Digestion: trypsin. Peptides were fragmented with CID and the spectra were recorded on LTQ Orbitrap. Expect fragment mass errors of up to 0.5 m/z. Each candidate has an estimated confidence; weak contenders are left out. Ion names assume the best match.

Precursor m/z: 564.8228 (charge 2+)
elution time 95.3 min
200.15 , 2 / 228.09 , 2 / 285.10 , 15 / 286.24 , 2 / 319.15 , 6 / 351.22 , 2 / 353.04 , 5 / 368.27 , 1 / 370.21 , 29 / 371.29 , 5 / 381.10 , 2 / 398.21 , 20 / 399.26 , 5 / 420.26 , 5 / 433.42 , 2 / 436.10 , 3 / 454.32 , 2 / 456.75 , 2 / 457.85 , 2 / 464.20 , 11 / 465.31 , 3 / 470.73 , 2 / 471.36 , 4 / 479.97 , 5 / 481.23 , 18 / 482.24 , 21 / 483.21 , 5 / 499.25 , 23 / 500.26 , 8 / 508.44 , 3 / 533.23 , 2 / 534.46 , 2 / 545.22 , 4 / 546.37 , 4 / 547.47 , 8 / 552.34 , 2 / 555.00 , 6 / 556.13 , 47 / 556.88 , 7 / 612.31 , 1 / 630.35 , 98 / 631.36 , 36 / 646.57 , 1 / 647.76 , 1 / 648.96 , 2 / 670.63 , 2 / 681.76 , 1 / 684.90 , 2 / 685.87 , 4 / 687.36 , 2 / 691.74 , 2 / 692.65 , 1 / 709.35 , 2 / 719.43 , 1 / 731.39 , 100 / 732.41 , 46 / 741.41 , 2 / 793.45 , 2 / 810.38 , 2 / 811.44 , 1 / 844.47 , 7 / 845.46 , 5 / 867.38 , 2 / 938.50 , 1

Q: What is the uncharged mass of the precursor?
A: By the relation M = (m/z − 1.00728) × 2, M is 1127.631 Da.

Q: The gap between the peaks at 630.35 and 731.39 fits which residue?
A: Here the gap is 101.04, a match for threonine (T) with its residue mass of 101.05.

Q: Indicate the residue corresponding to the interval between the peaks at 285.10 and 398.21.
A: The two peaks differ by 113.11; this matches leucine or isoleucine (L/I), residue mass 113.08.

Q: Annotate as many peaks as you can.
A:
| m/z | ion |
|---|---|
| 285.10 | b_3 |
| 319.15 | y_3 |
| 370.21 | a_4 |
| 381.10 | b_4-17 |
| 398.21 | b_4 |
| 399.26 | b_4 iso1 |
| 420.26 | y_4 |
| 481.23 | b_5-18 |
| 482.24 | b_5-17 |
| 483.21 | b_5-17 iso1 |
| 499.25 | b_5 |
| 500.26 | b_5 iso1 |
| 508.44 | y_10^2+ |
| 556.13 | prec-18^2+ |
| 630.35 | y_6 |
| 631.36 | y_6 iso1 |
| 731.39 | y_7 |
| 732.41 | y_7 iso1 |
| 793.45 | b_8-17 |
| 844.47 | y_8 |
| 845.46 | y_8 iso1 |
| 867.38 | b_9 |

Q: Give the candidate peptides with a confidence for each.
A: LGNITPLTGSR (almost certain)

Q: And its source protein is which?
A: Peroxidase (KIW84_024571, A0A9D4YJN4, Pisum sativum), residues 309 to 319.

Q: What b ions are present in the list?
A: b3, b4, b5 and b9.